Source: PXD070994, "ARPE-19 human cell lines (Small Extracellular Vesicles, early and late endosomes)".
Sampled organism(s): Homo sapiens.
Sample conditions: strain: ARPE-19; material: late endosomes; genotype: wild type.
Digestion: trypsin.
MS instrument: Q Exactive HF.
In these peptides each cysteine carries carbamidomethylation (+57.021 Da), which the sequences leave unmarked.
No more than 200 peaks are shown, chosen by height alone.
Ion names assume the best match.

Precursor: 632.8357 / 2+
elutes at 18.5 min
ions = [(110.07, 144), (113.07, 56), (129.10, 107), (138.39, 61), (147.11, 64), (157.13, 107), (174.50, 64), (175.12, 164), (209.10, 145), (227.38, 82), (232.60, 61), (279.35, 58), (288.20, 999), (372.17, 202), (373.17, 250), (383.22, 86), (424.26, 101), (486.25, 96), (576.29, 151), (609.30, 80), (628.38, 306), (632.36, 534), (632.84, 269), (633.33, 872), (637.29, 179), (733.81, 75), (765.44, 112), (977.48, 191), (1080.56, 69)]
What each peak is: 175.12 [y1+ +R]; 288.20 [y2+ +I]; 628.38 [y5+ +PKD]; 765.44 [y6+ +H]; 383.22 [y6++]; 1080.56 [y9+ +EGE]; 576.29 [y10++ +A]; 637.29 [b6+]; 977.48 [b9+ +PKD]; 157.13 [a2+]; 609.30 [a6+]; 632.84 [precursor++]; 110.07 [imm(H)]
Candidate: IAEGEHPKDIR
Assignment confidence: near certain
Close rivals: none found
Molecular formula: C54H89N17O18
Share of listed intensity explained: 50%
Bond coverage: 6 of 10
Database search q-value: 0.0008
Residues the ladder does not order: E3-E5, P7-D9